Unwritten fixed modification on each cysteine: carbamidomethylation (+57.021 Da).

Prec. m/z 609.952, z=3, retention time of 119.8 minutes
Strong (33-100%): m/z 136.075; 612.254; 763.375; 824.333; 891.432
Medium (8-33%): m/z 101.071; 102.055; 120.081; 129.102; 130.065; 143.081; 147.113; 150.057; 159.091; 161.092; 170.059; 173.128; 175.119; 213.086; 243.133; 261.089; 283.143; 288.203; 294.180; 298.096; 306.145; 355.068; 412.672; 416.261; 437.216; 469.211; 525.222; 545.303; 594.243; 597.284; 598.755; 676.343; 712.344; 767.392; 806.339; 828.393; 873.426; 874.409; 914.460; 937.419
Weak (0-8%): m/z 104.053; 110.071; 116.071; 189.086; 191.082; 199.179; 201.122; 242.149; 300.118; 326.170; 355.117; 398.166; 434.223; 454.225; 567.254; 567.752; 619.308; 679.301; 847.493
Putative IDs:
1. CHGGLSPDLQSMEQIR	0.99
Modifications: only the fixed ones
Calculated monoisotopic mass: 1826.8404 Da
Intensity explained: 62%
Precursor neutral mass: 1826.834 Da
Fragment ions:
763.38  y6
824.33  b8
612.25  b6
891.43  y7
213.09  internal-PD
676.34  y5
545.30  y4
175.12  y1
298.10  b2
594.24  b6-H2O
437.22  y7-H2O^2
874.41  y7-NH3
416.26  y3
525.22  b5
101.07  imm. Q
937.42  b9
261.09  internal-ME
412.67  b8^2
102.06  imm. E
288.20  y2
873.43  y7-H2O
469.21  b9^2
173.13  internal-LS-CO
242.15  internal-LQ
201.12  internal-LS
110.07  imm. H
326.17  internal-PDL
355.12  b3
300.12  internal-SPD
567.75  b11-H2O^2
454.23  internal-PDLQ
104.05  imm. M

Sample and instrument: Taxonomy: Homo sapiens. How were the ions fragmented? By HCD.